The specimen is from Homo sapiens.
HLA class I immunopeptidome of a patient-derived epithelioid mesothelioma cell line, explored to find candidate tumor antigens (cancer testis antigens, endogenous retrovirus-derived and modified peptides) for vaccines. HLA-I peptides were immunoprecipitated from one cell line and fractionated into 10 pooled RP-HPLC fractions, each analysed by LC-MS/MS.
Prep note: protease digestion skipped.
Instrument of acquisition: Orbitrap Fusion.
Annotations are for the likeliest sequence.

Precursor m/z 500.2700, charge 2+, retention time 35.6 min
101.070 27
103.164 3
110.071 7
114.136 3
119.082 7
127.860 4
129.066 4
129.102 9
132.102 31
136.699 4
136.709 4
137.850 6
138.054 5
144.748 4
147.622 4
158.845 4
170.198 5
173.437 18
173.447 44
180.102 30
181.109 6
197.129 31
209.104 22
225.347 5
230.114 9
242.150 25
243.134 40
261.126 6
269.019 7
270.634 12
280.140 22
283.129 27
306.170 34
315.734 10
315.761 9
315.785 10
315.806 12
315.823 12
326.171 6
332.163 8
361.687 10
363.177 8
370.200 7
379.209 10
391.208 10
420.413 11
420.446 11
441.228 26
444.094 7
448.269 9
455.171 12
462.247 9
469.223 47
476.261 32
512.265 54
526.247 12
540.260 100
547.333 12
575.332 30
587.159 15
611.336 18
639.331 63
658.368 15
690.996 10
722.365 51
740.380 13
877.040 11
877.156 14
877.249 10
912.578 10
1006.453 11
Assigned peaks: 132.102 -> y1 +L | 261.126 -> b2 +LM[+15.9949] | 332.163 -> b3 +A | 469.223 -> b4 +H | 540.260 -> b5 +A | 270.634 -> b5++ | 639.331 -> b6 +V | 740.380 -> b7 +T | 242.150 -> y2-H2O | 243.134 -> y2-NH3 | 197.129 -> b2-CH4SO | 476.261 -> b5-CH4SO | 575.332 -> b6-CH4SO | 722.365 -> b7-H2O | 361.687 -> b7-H2O++ | 441.228 -> a4 | 512.265 -> a5 | 611.336 -> a6 | 280.140 -> int(AHA) | 379.209 -> int(AHAV) | 101.070 -> imm Q | 110.071 -> imm H
Peptide call: LM[+15.9949]AHAVTQL
Conf.: near certain
Mods: oxidation on M2; Explained intensity: 56%; Bond coverage: 7 of 8; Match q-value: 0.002; From protein: T-complex protein 1 subunit beta (CCT2, P78371); Species: Homo sapiens; Neutral mass: 998.525 Da; Order not shown by the fragments: L1-M2